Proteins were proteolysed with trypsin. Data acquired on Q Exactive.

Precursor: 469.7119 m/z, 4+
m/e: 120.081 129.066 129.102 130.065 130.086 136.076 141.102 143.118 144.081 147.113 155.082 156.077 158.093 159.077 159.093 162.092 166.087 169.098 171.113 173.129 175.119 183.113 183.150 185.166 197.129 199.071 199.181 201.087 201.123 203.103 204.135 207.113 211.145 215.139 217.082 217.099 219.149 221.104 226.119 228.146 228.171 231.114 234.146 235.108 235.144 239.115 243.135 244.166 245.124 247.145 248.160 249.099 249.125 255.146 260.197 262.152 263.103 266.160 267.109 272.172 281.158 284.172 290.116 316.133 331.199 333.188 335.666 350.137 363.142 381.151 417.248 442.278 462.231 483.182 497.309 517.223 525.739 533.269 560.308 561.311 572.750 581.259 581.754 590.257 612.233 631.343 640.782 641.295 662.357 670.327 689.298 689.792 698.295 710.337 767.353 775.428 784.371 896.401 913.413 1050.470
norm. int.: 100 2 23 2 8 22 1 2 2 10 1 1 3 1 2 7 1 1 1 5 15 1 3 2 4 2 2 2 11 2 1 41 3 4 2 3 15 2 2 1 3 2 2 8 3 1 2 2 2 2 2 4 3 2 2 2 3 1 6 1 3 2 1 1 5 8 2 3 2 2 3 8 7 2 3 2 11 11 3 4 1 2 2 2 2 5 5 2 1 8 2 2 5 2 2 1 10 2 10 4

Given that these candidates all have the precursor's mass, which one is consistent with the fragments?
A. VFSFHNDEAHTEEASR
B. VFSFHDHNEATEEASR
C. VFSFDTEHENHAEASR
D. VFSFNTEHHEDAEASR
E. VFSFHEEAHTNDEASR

(C)

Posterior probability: 0.99
Peak annotations: imm. F at 120.08, int. FS-CO at 207.11, a2 at 219.15, y1 at 175.12, y9++ at 525.74, y5 at 533.27, y7 at 784.37, y8 at 913.41, y3 at 333.19, int. FS at 235.11, y6 at 670.33, y4 at 462.23, int. EH at 267.11, y12++ at 698.30, y11++ at 640.78, y9 at 1050.47, int. EH-H2O at 249.10, y1-NH3 at 158.09, int. FS-H2O at 217.10, int. FD at 263.10, int. SFD at 350.14, b2 at 247.15, int. DTEH at 483.18, y10++ at 590.26, y9-NH3++ at 517.22, y2-NH3 at 245.12, y6++ at 335.67, y2 at 262.15, int. DT-H2O at 199.07, int. HEN at 381.15, y10-H2O++ at 581.26, int. AE at 201.09, int. HEN-H2O at 363.14, y12-H2O++ at 689.30, int. DT at 217.08, int. EH-CO at 239.12, int. AS at 159.08